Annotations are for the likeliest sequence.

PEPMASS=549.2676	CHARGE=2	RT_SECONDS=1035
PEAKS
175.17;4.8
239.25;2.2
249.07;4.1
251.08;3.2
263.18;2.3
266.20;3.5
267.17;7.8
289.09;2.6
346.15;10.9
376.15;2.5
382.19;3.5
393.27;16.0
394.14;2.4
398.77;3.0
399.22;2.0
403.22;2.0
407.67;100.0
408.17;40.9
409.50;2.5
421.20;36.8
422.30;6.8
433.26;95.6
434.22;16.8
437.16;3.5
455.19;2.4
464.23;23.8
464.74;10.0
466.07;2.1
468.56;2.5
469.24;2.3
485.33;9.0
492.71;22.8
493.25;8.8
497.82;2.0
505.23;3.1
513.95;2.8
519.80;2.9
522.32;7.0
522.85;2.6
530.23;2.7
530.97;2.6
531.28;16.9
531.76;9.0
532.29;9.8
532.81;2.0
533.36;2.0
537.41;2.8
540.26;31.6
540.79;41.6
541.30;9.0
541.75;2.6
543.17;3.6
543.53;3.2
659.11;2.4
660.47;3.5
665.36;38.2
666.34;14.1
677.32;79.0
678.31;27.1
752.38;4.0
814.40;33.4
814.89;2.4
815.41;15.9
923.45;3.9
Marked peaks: y7^2 (407.67), y4 (433.26), y6 (677.32), b6 (665.36), b4 (421.20), y7 (814.40), precursor-18^2 (540.26), y6 iso1 (678.31), y8^2 (464.23), y9^2 (492.71), y5-17 (531.28), y4 iso1 (434.22), a4 (393.27), b6 iso1 (666.34), y3 (346.15), a5 (522.32), b4 iso1 (422.30), y1 (175.17), b7 (752.38), b9 (923.45), b3-18 (266.20), y5-18 (530.23), y2 (289.09), b4-18 (403.22)
Interpretation: LGIHEDSGNR
Estimated confidence: almost certain, 99%
Formula: C44H72N16O17 | Mass error: -5.0 ppm | Share of listed intensity explained: 71% | Bond coverage: 8 of 9 | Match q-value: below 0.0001 | Observed mass: 1096.521 Da | Residues the ladder does not order: E5-D6

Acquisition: The sample originates from Prymnesium parvum. Experimental condition: strain: 12B1; material: lyophilized cell pellet; extract: tryptic peptides (urea/SDS lysate). The peptides come from proteins digested with trypsin. Peptides were fragmented with CID and the spectra were recorded on Orbitrap Fusion. Fragment tolerance: 0.5 m/z.